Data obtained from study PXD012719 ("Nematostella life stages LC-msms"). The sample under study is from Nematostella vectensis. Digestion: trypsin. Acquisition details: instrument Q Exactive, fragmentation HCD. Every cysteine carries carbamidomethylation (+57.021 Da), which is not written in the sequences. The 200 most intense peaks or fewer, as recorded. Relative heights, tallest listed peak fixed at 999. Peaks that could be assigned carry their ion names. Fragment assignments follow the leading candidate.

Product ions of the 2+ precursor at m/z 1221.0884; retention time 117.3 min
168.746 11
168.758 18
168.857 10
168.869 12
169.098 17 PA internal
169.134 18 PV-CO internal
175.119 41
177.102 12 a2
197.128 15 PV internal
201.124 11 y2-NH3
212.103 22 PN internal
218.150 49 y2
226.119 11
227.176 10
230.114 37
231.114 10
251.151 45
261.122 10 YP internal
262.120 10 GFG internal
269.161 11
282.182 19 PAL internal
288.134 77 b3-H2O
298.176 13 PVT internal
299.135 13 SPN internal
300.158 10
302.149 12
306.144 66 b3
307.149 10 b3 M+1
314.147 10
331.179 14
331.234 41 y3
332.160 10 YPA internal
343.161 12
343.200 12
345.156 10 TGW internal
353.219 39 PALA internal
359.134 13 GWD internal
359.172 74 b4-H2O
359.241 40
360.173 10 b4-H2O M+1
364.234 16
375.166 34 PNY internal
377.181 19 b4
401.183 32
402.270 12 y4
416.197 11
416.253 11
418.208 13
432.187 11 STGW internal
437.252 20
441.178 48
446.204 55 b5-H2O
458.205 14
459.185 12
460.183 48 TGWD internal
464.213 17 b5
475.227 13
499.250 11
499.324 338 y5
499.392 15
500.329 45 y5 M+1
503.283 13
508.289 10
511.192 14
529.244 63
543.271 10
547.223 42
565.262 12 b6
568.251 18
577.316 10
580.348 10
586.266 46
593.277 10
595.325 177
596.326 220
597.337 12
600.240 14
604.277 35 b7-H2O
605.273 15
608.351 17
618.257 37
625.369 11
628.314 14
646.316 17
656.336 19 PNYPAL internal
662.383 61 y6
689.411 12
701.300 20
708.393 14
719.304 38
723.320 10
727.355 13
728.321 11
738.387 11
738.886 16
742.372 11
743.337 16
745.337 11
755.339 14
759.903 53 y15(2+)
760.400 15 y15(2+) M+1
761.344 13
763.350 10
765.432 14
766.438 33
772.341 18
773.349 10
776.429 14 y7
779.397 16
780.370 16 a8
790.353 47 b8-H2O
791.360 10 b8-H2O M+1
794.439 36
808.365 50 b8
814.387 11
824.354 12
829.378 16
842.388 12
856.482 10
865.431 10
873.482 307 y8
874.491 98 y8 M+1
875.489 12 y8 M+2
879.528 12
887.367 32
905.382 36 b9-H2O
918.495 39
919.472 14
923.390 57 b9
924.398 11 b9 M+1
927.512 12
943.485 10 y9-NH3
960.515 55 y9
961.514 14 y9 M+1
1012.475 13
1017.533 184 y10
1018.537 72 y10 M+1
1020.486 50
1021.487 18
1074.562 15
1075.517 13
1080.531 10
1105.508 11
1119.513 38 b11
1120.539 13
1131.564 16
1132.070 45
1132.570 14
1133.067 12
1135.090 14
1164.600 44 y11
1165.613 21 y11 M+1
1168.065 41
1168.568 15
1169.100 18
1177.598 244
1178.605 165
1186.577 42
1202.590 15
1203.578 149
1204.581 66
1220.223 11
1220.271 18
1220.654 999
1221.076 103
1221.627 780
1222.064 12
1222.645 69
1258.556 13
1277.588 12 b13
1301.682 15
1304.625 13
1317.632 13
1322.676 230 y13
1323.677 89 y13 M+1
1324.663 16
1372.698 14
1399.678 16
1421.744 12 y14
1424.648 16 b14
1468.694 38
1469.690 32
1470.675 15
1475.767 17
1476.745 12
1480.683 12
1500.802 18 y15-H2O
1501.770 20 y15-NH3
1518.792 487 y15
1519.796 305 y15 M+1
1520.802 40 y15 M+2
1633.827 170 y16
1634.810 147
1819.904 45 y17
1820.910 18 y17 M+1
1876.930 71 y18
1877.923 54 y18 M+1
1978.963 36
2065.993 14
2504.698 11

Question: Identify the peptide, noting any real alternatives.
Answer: GFTASTGWDPVTGFGSPNYPALAK (99%)

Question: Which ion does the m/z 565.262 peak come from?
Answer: Peak at m/z 565.262, assigned b6: the first 6 residues (GFTAST), charge 1+.

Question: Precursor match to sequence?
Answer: The m/z should be 1221.0922 in theory, so the error is -3.1 ppm.

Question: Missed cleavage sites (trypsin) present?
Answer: Zero.

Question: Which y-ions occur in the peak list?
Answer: y2, y3, y4, y5, y6, y7, y8, y9, y10, y11, y13, y14, y15, y16, y17 and y18.